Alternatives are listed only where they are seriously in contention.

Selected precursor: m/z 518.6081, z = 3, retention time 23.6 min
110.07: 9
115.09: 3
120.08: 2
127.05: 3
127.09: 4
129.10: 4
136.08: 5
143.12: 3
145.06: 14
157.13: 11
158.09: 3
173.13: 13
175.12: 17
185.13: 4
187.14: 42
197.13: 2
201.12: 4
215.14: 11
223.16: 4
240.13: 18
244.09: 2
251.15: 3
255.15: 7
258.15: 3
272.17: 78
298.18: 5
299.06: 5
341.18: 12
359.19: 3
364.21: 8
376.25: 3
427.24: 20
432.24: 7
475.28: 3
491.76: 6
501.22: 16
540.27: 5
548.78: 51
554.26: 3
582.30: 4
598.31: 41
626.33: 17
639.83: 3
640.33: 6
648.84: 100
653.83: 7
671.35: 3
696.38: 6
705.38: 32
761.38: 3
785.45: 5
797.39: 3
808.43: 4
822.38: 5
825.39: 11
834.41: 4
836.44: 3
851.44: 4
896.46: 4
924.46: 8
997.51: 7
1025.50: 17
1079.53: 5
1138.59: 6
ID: [+43.0058]-TLTVNEARPQEPR
Chance of being right: 90%
Mods: carbamylation on the N-terminus
Monoisotopic mass: 1552.7958 Da
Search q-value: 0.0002
Marked peaks:
b1 145.06
y1-NH3 158.09
TV-CO internal 173.13
y1 175.12
LT-CO internal 187.14
LT-H2O internal 197.13
TV internal 201.12
LT internal 215.14
b2-H2O 240.13
NE internal 244.09
y2-NH3 255.15
b2 258.15
y2 272.17
b3-H2O 341.18
b3 359.19
y7++ 427.24
y8++ 491.76
y9-NH3++ 540.27
y9++ 548.78
y10++ 598.31
y5 626.33
y11-H2O++ 639.83
y11-NH3++ 640.33
y11++ 648.84
y12-H2O++ 696.38
y12++ 705.38
y7-NH3 836.44
y9-NH3 1079.53

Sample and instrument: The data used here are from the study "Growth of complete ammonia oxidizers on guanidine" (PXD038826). Species of origin: Candidatus Nitrospira inopinata. Protease used: trypsin. Instrument: Q Exactive HF, HCD.